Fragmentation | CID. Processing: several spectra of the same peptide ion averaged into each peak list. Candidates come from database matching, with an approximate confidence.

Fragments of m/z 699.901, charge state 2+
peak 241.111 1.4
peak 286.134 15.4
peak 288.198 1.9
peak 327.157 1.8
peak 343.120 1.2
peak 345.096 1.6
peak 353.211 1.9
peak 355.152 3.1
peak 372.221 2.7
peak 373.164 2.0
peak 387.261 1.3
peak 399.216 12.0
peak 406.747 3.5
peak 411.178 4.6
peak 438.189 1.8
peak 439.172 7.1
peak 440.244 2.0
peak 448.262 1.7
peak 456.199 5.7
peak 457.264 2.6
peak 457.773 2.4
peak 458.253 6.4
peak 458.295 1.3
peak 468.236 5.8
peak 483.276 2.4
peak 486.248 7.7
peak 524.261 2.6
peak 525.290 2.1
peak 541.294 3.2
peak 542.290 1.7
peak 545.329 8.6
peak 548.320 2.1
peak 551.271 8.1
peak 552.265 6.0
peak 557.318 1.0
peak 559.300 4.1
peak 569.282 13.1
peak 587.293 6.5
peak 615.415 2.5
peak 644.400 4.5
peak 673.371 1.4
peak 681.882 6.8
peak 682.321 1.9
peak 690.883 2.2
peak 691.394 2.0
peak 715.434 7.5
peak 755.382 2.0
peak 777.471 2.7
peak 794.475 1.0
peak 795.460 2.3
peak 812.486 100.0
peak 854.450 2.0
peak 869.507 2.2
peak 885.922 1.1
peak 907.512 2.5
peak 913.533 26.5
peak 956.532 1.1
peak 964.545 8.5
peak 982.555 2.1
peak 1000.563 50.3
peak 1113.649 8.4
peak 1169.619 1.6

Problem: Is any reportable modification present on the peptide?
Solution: Yes. Present: deamidation on N1.

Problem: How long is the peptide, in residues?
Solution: 14 residues in total.

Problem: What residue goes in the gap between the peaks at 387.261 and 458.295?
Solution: Gap: 71.034 | Match: alanine (A) | Residue mass: 71.037

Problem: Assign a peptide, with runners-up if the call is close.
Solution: N[Deamidated]GLLSTPAVSAVIR
Certainty: confident, 99%

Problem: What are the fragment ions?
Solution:
286.13 b3+
288.20 y2+
387.26 y3+
399.22 b4+
406.75 y8++
448.26 y9-H2O++
457.26 y9++
457.77 y9++ 13C
458.25 a5+
458.30 y4+
468.24 b5-H2O+
486.25 b5+
525.29 internal PAVSAV
545.33 y5+
548.32 y11-H2O++
557.32 y11++
559.30 a6+
569.28 b6-H2O+
587.29 b6+
644.40 y6+
690.88 prec-H2O++
691.39 prec-H2O++ 13C
715.43 y7+
755.38 b8+
794.48 y8-H2O+
795.46 y8-NH3+
812.49 y8+
854.45 b9+
913.53 y9+
982.56 y10-H2O+
1000.56 y10+
1113.65 y11+